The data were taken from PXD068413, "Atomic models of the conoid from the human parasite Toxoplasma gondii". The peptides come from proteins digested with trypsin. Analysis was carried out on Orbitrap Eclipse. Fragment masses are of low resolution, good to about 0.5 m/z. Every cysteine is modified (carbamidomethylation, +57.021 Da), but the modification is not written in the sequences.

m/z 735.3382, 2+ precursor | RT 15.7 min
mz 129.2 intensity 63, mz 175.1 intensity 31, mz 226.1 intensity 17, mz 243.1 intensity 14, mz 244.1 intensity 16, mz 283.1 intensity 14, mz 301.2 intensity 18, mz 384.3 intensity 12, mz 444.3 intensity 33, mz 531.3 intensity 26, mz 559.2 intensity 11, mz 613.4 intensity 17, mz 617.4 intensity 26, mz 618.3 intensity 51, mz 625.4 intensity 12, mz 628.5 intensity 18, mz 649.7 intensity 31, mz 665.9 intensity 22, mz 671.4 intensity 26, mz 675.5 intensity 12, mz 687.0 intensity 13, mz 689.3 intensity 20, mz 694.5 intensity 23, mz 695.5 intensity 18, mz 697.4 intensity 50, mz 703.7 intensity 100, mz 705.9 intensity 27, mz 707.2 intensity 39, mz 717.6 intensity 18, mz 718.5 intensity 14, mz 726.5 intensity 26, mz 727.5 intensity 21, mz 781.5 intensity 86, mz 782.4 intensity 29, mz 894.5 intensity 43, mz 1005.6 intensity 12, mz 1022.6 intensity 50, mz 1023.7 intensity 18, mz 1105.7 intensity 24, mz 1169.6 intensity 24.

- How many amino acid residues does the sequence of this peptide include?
  Its length is 13 residues.

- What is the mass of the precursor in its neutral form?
  1468.662 Da [(m/z − 1.00728) × 2].

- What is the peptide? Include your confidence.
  {"GDKM[Oxidation]QLYSSPGDR": "99%"}

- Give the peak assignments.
  175.1 y_1, 283.1 b_3-H2O, 301.2 b_3, 444.3 y_4, 531.3 y_5, 559.2 b_5-NH3, 618.3 y_6, 649.7 y_11 2+, 671.4 b_6-H2O, 689.3 b_6, 707.2 y_12 2+, 726.5 prec-H2O 2+, 781.5 y_7, 782.4 y_7 13C, 894.5 y_8, 1005.6 y_9-NH3, 1022.6 y_9, 1023.7 y_9 13C, 1169.6 y_10

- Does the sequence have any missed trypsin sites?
  Cleavage did not occur after K3; the total is 1.

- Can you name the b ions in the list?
  b3 and b6.

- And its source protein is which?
  Micronemal protein 4 (MIC4, Q9XZH7), residues 283 to 295.